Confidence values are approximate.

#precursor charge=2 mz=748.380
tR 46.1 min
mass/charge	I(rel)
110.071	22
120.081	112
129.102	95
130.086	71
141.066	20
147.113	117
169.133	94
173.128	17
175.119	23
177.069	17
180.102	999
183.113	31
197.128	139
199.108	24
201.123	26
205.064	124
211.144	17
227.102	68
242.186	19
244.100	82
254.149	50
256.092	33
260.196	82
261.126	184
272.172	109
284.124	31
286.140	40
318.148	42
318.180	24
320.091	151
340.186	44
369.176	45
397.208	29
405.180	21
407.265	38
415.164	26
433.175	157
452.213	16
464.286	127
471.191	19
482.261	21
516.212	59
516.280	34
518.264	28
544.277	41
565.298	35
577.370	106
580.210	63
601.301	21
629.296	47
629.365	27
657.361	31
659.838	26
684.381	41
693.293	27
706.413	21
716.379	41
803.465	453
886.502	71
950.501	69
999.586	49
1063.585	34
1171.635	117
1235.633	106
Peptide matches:
1. IM[+15.9949]GDLM[+15.9949]PELGFLK (99%)
Formula: C67H110N14O20S2
Monoisotopic mass: 1494.7462 Da
From protein: Exported protein (VSAL_I2192, B6EIK7)
Residues: 316-328
Species: Aliivibrio salmonicida
Precursor neutral mass: 1494.745 Da
Stretches of unproven order: I1-M2
Interpreted peaks:
| m/z | ion |
|---|---|
| 120.081 | Imm-F |
| 129.102 | y(1)-H2O |
| 130.086 | y(1)-NH3 |
| 147.113 | y(1) |
| 197.128 | b(2)-CH4SO |
| 242.186 | y(2)-H2O |
| 254.149 | b(3)-CH4SO |
| 260.196 | y(2) |
| 261.126 | b(2) |
| 286.140 | internal-GDL |
| 318.148 | b(3) |
| 318.180 | internal-LGF |
| 320.091 | internal-M[+15.9949]GD |
| 340.186 | internal-PEL |
| 369.176 | b(4)-CH4SO |
| 397.208 | internal-PELG |
| 405.180 | a(4) |
| 407.265 | y(3) |
| 415.164 | b(4)-H2O |
| 433.175 | b(4) |
| 464.286 | y(4) |
| 482.261 | b(5)-CH4SO |
| 544.277 | internal-PELGF |
| 577.370 | y(5) |
| 629.296 | b(6)-CH4SO |
| 657.361 | internal-PELGFL |
| 693.293 | b(6) |
| 706.413 | y(6) |
| 716.379 | precursor-CH4SO 2+ |
| 803.465 | y(7) |
| 886.502 | y(8)-CH4SO |
| 950.501 | y(8) |
| 999.586 | y(9)-CH4SO |
| 1063.585 | y(9) |
| 1171.635 | y(11)-CH4SO |
| 1235.633 | y(11) |

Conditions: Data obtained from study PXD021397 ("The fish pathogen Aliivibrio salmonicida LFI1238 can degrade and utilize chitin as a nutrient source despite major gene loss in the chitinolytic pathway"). In terms of species, the sample is from Aliivibrio salmonicida LFI1238. Recorded for this sample: strain: LFI1238; medium: minimal medium with 1% beta-chitin as sole carbon source; time: mid-exponential phase. Protease used: trypsin. Instrument: Q Exactive (fragmentation by HCD).